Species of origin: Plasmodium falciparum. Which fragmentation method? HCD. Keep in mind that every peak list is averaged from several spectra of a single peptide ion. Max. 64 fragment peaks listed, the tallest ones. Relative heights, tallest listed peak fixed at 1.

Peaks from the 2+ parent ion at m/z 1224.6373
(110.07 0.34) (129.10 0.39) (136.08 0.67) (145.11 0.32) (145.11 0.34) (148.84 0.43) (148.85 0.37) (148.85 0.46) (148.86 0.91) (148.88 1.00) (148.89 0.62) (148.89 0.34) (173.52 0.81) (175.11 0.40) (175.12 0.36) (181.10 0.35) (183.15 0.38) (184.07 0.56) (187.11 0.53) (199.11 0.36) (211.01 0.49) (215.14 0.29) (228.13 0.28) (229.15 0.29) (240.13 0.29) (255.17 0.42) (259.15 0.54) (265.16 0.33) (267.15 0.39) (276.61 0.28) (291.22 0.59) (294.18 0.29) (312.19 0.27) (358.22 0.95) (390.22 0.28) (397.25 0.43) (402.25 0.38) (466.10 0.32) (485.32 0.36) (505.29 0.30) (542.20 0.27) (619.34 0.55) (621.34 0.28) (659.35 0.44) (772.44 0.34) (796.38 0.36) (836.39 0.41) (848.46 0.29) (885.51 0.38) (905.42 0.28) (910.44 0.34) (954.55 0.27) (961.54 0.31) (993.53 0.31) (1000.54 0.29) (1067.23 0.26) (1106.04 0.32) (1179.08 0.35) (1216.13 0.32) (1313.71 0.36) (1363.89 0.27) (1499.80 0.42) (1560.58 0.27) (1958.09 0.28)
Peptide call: (+144.10)-NVFNGC(+57.02)ISVALEDIIQELNR
Assignment confidence: 99%
Also possible: none
Modifications: an iTRAQ 4-plex tag on the N-terminus and carbamidomethylation on C6 | Theoretical neutral mass: 2447.2600 Da | Explained intensity: 25% | Cleavages seen: 13 of 19 | Order not fixed by the main ion series: G5-C6, S8-V9, A10-E12, Q16-E17, L18-N19
What each peak is: 358.22 is b2; 619.34 is b4; 259.15 is b1; 659.35 is y5; 1499.80 is y13; 836.39 is b6; 402.25 is y3; 885.51 is y7; 1313.71 is y11; 175.12 is y1; 772.44 is y6; 1216.13 is p-17(2+); 145.11 is tag ion; 505.29 is b3; 1000.54 is y8